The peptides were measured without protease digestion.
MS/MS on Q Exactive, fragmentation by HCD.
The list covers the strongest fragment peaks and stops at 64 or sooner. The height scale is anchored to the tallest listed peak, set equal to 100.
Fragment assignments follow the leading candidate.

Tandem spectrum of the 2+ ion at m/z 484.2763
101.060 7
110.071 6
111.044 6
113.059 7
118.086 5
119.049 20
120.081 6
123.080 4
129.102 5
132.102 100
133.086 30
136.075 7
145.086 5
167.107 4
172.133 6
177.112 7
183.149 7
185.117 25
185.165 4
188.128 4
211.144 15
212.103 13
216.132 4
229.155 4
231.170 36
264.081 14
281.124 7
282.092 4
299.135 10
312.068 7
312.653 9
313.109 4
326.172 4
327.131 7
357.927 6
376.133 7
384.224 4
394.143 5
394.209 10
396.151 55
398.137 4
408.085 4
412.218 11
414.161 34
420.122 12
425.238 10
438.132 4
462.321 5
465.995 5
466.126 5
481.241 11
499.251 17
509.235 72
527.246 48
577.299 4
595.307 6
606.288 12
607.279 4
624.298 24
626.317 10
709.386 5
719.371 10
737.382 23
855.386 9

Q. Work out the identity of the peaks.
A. y1 +L at 132.10 | y2 +V at 231.17 | b3 +DPN at 327.13 | b4 +S at 414.16 | b5 +I at 527.25 | b6 +P at 624.30 | b7 +L at 737.38 | b4-H2O at 396.15 | b5-H2O at 509.24 | b6-H2O at 606.29 | b7-H2O at 719.37 | a3 at 299.14 | a5 at 499.25 | a7 at 709.39 | internal IP-CO at 183.15 | internal IP at 211.14 | internal PN at 212.10 | internal PNSI at 412.22

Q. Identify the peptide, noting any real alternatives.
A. DPNSIPLVL
Confidence: confident, 99%
Also possible: nothing close

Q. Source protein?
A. CCR4-NOT transcription complex subunit 6-like (CNOT6L, Q96LI5), residues 399 to 407.